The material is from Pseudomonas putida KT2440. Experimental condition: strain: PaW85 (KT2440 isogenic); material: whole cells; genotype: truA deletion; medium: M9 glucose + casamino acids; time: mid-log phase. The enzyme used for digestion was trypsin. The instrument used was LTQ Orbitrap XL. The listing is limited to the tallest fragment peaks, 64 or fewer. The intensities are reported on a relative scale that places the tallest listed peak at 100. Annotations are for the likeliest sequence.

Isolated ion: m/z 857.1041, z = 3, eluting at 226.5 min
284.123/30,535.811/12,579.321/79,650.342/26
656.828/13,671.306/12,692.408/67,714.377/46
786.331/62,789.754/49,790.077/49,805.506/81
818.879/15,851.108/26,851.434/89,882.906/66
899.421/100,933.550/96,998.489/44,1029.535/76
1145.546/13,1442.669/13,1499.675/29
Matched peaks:
mz,ion
579.321,y5
692.408,y6 +L
933.550,y8 +QL
535.811,y9 2+ +H
650.342,y12 2+ +GDG
789.754,y22 3+
1442.669,b14
1499.675,b15 +G
818.879,b16 2+ +H
882.906,b17 2+ +Q
851.108,p-H2O 3+
851.434,p-NH3 3+
Peptide: SDLDALRDAIAEGDGHQLLGVFTR [90%]
PTMs: none
Chemical formula: C110H177N33O38
Matched intensity: 52%
Bond coverage: 8 of 23
Source protein: 3-phosphoshikimate 1-carboxyvinyltransferase (aroA, Q88M05)
Location: 263-286
Organism: Pseudomonas putida
Residues whose order the peaks leave open: S1-D2, L3-E12, G13-D14, G20-R24